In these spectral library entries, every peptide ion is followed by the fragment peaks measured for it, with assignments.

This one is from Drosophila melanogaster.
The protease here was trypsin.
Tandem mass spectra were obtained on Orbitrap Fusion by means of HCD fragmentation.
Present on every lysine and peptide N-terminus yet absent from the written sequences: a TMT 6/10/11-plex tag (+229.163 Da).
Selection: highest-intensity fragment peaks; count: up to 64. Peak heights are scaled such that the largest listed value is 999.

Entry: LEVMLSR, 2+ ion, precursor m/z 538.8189
<peaks>
> 157.11(18) (y(1)-H2O)
> 158.09(188) (y(1)-NH3)
> 173.15(21)
> 175.12(617) (y(1))
> 176.16(29)
> 186.15(31)
> 188.16(48)
> 201.12(52) (internal LS)
> 202.12(37)
> 217.14(34)
> 227.11(33)
> 229.12(41) (internal EV)
> 230.17(540) (whole tag)
> 231.12(32) (internal VM)
> 243.13(31)
> 244.14(20) (y(2)-H2O)
> 245.12(271) (y(2)-NH3)
> 245.13(21) (y(4)-NH3 2+)
> 262.15(85) (y(2))
> 314.17(20)
> 315.26(164) (a(1))
> 340.20(23)
> 342.15(21) (internal EVM-H2O)
> 342.20(32)
> 343.25(203) (b(1))
> 358.21(107) (y(3)-NH3)
> 360.16(54) (internal EVM)
> 375.23(57) (y(3))
> 376.28(45)
> 444.30(87) (a(2))
> 447.31(47)
> 472.30(563) (b(2))
> 473.26(64)
> 489.25(50) (y(4)-NH3)
> 506.27(97) (y(4))
> 517.81(17)
> 523.81(42)
> 529.81(231) (p-H2O 2+)
> 543.37(116) (a(3))
> 570.31(40)
> 571.36(865) (b(3))
> 576.35(38)
> 605.34(336) (y(5))
> 641.38(29)
> 669.38(104)
> 674.41(89) (a(4))
> 702.41(999) (b(4))
> 705.40(36)
> 716.38(43) (y(6)-H2O)
> 734.39(313) (y(6))
> 782.46(41)
> 787.49(60) (a(5))
> 815.49(292) (b(5))
> 818.48(21)
> 847.47(196)
> 874.53(26) (a(6))
> 884.51(32) (b(6)-H2O)
> 900.50(23)
> 901.48(92)
> 902.52(75) (b(6))
> 904.49(84)
> 918.51(459)
> 919.51(815)
> 921.51(742)
</peaks>
Est. probability: 0.99

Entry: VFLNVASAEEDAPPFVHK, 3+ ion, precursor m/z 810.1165
<peaks>
> 120.08(113) (imm(F))
> 159.08(61) (internal AS)
> 159.09(98)
> 201.09(81) (internal AE)
> 230.17(597) (whole tag)
> 245.13(118) (internal PF)
> 248.18(71)
> 257.17(123) (y(2) 2+)
> 301.24(90) (a(1))
> 306.70(69) (y(3) 2+)
> 315.26(73)
> 329.24(194) (b(1))
> 342.18(120) (internal PPF)
> 343.25(77)
> 352.22(69)
> 356.11(84)
> 376.27(622) (y(1))
> 380.24(55) (y(4) 2+)
> 401.75(171)
> 413.25(75)
> 428.76(256) (y(5) 2+)
> 437.27(103)
> 441.25(100) (internal PPFV)
> 457.30(61)
> 470.19(87)
> 471.78(70)
> 472.29(74)
> 476.31(274) (b(2))
> 477.29(629) (y(6) 2+)
> 489.36(64)
> 513.33(748) (y(2))
> 528.33(61)
> 578.31(57) (internal PPFVH)
> 589.39(267) (b(3))
> 612.40(290) (y(3))
> 657.45(156)
> 675.40(56)
> 675.44(52) (a(4))
> 686.87(58)
> 703.43(999) (b(4))
> 746.44(87)
> 759.47(165) (y(4))
> 774.51(89) (a(5))
> 786.43(79)
> 802.50(433) (b(5))
> 804.44(153) (p-NH3 3+)
> 856.52(594) (y(5))
> 873.54(400) (b(6))
> 875.38(59)
> 899.52(59)
> 909.50(62)
> 917.53(103)
> 942.56(100) (b(7)-H2O)
> 953.58(443) (y(6))
> 959.57(88)
> 960.57(227) (b(7))
> 1013.60(74) (b(8)-H2O)
> 1024.61(69) (y(7))
> 1031.61(83) (b(8))
> 1160.65(81) (b(9))
> 1404.72(188) (b(11))
> 1405.72(200) (b(11) M+1)
> 1463.68(62)
> 1476.76(88)
</peaks>
Est. probability: 0.99

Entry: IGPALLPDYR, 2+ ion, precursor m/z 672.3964
<peaks>
> 136.08(41) (imm(Y))
> 158.09(25) (y(1)-NH3)
> 173.15(10)
> 175.12(118) (y(1))
> 176.16(16)
> 186.15(11)
> 188.16(18)
> 206.09(34)
> 213.09(40) (internal PD)
> 226.12(21) (internal GPA)
> 230.17(343) (whole tag)
> 248.18(13)
> 278.15(10)
> 282.18(21) (internal PAL)
> 284.18(11)
> 303.14(11)
> 311.21(23)
> 315.26(147) (a(1))
> 320.17(11) (y(2)-H2O)
> 321.15(81) (y(2)-NH3)
> 338.18(999) (y(2))
> 339.20(33) (internal GPAL)
> 343.25(154) (b(1))
> 376.15(18) (internal PDY)
> 376.27(16)
> 400.27(98) (b(2))
> 407.26(11)
> 424.29(30)
> 436.18(13) (y(3)-NH3)
> 452.29(28)
> 457.34(11)
> 490.23(14)
> 533.23(78) (y(4)-NH3)
> 540.37(45) (a(4))
> 550.26(46) (y(4))
> 557.41(20)
> 567.34(13)
> 568.36(140) (b(4))
> 653.45(91) (a(5))
> 663.34(21) (y(5))
> 681.45(261) (b(5))
> 708.41(10)
> 766.54(37) (a(6))
> 776.43(15) (y(6))
> 794.53(169) (b(6))
> 847.47(10) (y(7))
> 944.52(61) (y(8))
> 1001.54(189) (y(9))
> 1006.61(231) (b(8))
> 1114.62(44)
> 1168.63(12)
> 1169.63(12)
> 1185.66(70)
> 1186.66(135)
> 1188.67(103)
</peaks>
Est. probability: 0.99

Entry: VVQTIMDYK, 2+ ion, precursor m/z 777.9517
<peaks>
> 120.08(20)
> 136.08(25) (imm(Y))
> 173.15(43)
> 175.12(31)
> 175.16(28)
> 176.16(59)
> 186.15(37)
> 188.16(57)
> 212.10(16)
> 228.13(33) (internal VQ)
> 230.17(999) (whole tag)
> 248.18(35)
> 273.21(16)
> 301.24(358) (a(1))
> 311.17(21) (internal VQT-H2O)
> 328.25(27)
> 329.18(27) (internal VQT)
> 329.24(526) (b(1))
> 331.25(55)
> 343.25(17)
> 358.23(46)
> 376.27(269) (y(1))
> 400.31(62) (a(2))
> 428.31(315) (b(2))
> 445.33(26)
> 457.30(20)
> 473.33(31)
> 523.34(28)
> 528.37(49) (a(3))
> 539.34(669) (y(2))
> 556.36(250) (b(3))
> 613.39(42)
> 629.42(51) (a(4))
> 639.40(45) (b(4)-H2O)
> 654.36(141) (y(3))
> 657.41(231) (b(4))
> 726.47(16)
> 735.42(17)
> 742.50(36) (a(5))
> 752.49(44) (b(5)-H2O)
> 769.44(45)
> 770.50(137) (b(5))
> 781.47(18)
> 785.40(182) (y(4))
> 898.49(96) (y(5))
> 901.54(60) (b(6))
> 999.54(141) (y(6))
> 1016.56(231) (b(7))
> 1042.60(17)
> 1099.62(26)
> 1110.57(44) (y(7)-NH3)
> 1127.59(82) (y(7))
> 1179.62(26) (b(8))
> 1226.66(115) (y(8))
> 1227.66(132) (y(8) M+1)
> 1325.73(27)
> 1326.73(47)
> 1379.75(19)
> 1380.75(24)
> 1382.76(24)
> 1396.77(47)
> 1397.77(133)
> 1398.77(163)
> 1400.78(152)
</peaks>
Est. probability: 0.99

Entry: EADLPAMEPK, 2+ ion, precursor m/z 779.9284
<peaks>
> 169.10(26) (internal PA)
> 173.15(14)
> 175.16(10)
> 176.16(20)
> 186.15(13)
> 188.16(23)
> 230.17(332) (whole tag)
> 248.18(11)
> 261.09(11) (internal ME)
> 300.14(21) (internal PAM)
> 315.20(26)
> 316.20(15)
> 318.21(21)
> 331.22(81) (a(1))
> 359.21(165) (b(1))
> 376.28(88) (y(1))
> 401.18(11)
> 402.25(35) (a(2))
> 429.18(43) (internal PAME)
> 430.25(81) (b(2))
> 447.28(25)
> 448.26(12)
> 472.32(24)
> 473.29(41)
> 473.33(793) (y(2))
> 527.27(13) (b(3)-H2O)
> 527.34(10)
> 544.27(29)
> 545.28(999) (b(3))
> 584.36(59) (y(3)-H2O)
> 602.37(77) (y(3))
> 630.37(58) (a(4))
> 658.36(305) (b(4))
> 733.41(76) (y(4))
> 743.37(12)
> 744.38(16)
> 746.38(15)
> 755.41(51) (b(5))
> 770.93(21) (p-H2O 2+)
> 798.46(29) (a(6))
> 804.45(42) (y(5))
> 826.45(136) (b(6))
> 883.49(18) (y(6)-H2O)
> 901.50(268) (y(6))
> 929.50(23) (a(7))
> 957.49(82) (b(7))
> 1014.59(81) (y(7))
> 1058.54(24) (a(8))
> 1086.53(112) (b(8))
> 1129.61(15) (y(8))
> 1200.65(18) (y(9))
> 1400.73(22)
> 1401.73(39)
> 1403.74(32)
</peaks>
Est. probability: 0.99

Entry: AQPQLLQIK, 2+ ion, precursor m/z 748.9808
<peaks>
> 120.08(58)
> 136.08(29)
> 175.12(106)
> 175.16(32)
> 176.16(51)
> 188.16(65)
> 226.12(133) (internal QP)
> 230.17(966) (whole tag)
> 242.15(36) (internal QL)
> 248.18(133)
> 273.21(259) (a(1))
> 288.20(65)
> 301.21(612) (b(1))
> 315.26(33)
> 318.23(86)
> 337.15(113)
> 339.20(142) (internal PQL)
> 343.25(48)
> 355.23(31) (internal QLL)
> 376.27(627) (y(1))
> 401.27(296) (a(2))
> 425.26(32)
> 429.26(999) (b(2))
> 450.23(61)
> 452.29(73) (internal PQLL)
> 489.36(358) (y(2))
> 526.32(29) (b(3))
> 528.33(33)
> 563.32(43)
> 580.34(100) (internal PQLLQ)
> 589.88(62)
> 599.41(35) (y(3)-H2O)
> 600.39(77) (y(3)-NH3)
> 617.42(360) (y(3))
> 626.38(74) (a(4))
> 641.42(42)
> 654.38(274) (b(4))
> 685.44(369)
> 693.43(55) (internal PQLLQI)
> 728.45(38)
> 730.50(348) (y(4))
> 739.46(121) (a(5))
> 740.47(184) (p-NH3 2+)
> 767.46(270) (b(5))
> 843.58(205) (y(5))
> 852.55(45) (a(6))
> 880.54(238) (b(6))
> 897.57(36)
> 910.57(40)
> 911.57(71)
> 954.62(35) (y(6)-NH3)
> 971.64(64) (y(6))
> 980.61(32) (a(7))
> 1008.60(279) (b(7))
> 1051.67(44) (y(7)-NH3)
> 1068.69(669) (y(7))
> 1121.68(97) (b(8))
> 1179.73(56) (y(8)-NH3)
> 1196.76(64) (y(8))
> 1267.79(64)
> 1321.80(46)
> 1322.80(55)
> 1338.83(216)
> 1339.83(344)
</peaks>
Est. probability: 0.99